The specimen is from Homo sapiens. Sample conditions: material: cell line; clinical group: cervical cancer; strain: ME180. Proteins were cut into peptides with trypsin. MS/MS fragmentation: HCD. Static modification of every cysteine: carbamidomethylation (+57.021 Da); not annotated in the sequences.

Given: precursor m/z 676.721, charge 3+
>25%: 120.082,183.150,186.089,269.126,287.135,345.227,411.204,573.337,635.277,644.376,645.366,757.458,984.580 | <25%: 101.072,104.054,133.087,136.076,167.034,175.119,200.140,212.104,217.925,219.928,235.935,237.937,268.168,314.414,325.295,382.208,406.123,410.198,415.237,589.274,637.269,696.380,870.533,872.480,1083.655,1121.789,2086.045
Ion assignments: 175.119 = y1 +R; 345.227 = y3 +GL; 573.337 = y5 +LD; 644.376 = y6 +A; 757.458 = y7 +L; 870.533 = y8 +L; 984.580 = y9 +N; 1083.655 = y10 +V; 186.089 = b2 +GQ; 287.135 = b3 +T; 269.126 = b3-H2O; 382.208 = b4-H2O; 268.168 = int PLG; 415.237 = int PLGF; 101.072 = imm(Q); 104.054 = imm(M); 120.082 = imm(F)
Putative peptide: GQTLPLGFMVNLLALDGLR (0.99)
Theoretical neutral mass: 2027.1238 Da | Matched intensity: 63% | Bond coverage: 10 of 18 | Source protein: SAC3 domain-containing protein 1 (SAC3D1, A6NKF1) | Position in protein: 316-334 | Species: Homo sapiens | Precursor neutral mass: 2027.141 Da | Order not shown by the fragments: G1-Q2, L4-M9, L15-D16, G17-L18